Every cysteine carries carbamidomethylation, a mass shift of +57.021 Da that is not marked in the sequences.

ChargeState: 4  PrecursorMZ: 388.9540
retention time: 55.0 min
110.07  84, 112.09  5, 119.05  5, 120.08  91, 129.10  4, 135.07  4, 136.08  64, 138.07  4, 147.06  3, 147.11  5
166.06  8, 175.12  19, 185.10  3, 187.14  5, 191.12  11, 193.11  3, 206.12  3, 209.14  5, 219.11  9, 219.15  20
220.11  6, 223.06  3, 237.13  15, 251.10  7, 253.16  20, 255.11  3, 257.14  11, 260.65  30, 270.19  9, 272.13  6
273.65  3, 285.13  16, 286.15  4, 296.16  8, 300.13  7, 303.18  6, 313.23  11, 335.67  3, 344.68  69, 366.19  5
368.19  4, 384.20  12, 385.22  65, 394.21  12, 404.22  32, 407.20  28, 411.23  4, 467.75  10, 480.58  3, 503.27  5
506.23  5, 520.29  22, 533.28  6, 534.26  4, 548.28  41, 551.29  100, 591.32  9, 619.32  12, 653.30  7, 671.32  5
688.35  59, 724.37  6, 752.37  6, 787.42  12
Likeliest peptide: IRDYAFVHFTQR - highly likely
Chemical formula: C72H105N21O18 | Calculated mass: 1551.7946 Da | Error: -5.0 ppm | Intensity explained: 81% | Bond coverage: 11 of 11 | Protein match: APOBEC1 complementation factor (a1cf, A0A8C4F0L1) | Measured neutral mass: 1551.787 Da | Order not fixed by the main ion series: none
Fragment assignments:
110.07  84 imm(H), 112.09  5 imm(R-NH3), 119.05  5 unknown, 120.08  91 imm(F), 129.10  4 unknown, 135.07  4 unknown, 136.08  64 imm(Y), 138.07  4 unknown, 147.06  3 unknown, 147.11  5 unknown
166.06  8 unknown, 175.12  19 y1, 185.10  3 unknown, 187.14  5 unknown, 191.12  11 internal-AF-CO, 193.11  3 b3²⁺, 206.12  3 unknown, 209.14  5 internal-VH-CO, 219.11  9 internal-AF, 219.15  20 unknown
220.11  6 unknown, 223.06  3 unknown, 237.13  15 internal-VH, 251.10  7 unknown, 253.16  20 b2-NH3, 255.11  3 unknown, 257.14  11 internal-HF-CO, 260.65  30 unknown, 270.19  9 b2, 272.13  6 internal-RD
273.65  3 unknown, 285.13  16 internal-HF, 286.15  4 y2-NH3, 296.16  8 unknown, 300.13  7 unknown, 303.18  6 y2, 313.23  11 unknown, 335.67  3 y5-H2O²⁺, 344.68  69 y5²⁺, 366.19  5 unknown
368.19  4 b3-NH3, 384.20  12 internal-FVH, 385.22  65 b3, 394.21  12 y6²⁺, 404.22  32 y3, 407.20  28 unknown, 411.23  4 unknown, 467.75  10 y7²⁺, 480.58  3 y11³⁺, 503.27  5 y8²⁺
506.23  5 internal-RDYA, 520.29  22 a4, 533.28  6 y4-H2O, 534.26  4 y4-NH3, 548.28  41 b4, 551.29  100 y4, 591.32  9 a5, 619.32  12 b5, 653.30  7 unknown, 671.32  5 y5-NH3
688.35  59 y5, 724.37  6 unknown, 752.37  6 unknown, 787.42  12 y6

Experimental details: This one is from Dicentrarchus labrax. Sample conditions: material: liver; time: 85 days of feeding. Digestion of the proteins employed trypsin. Run on Q Exactive.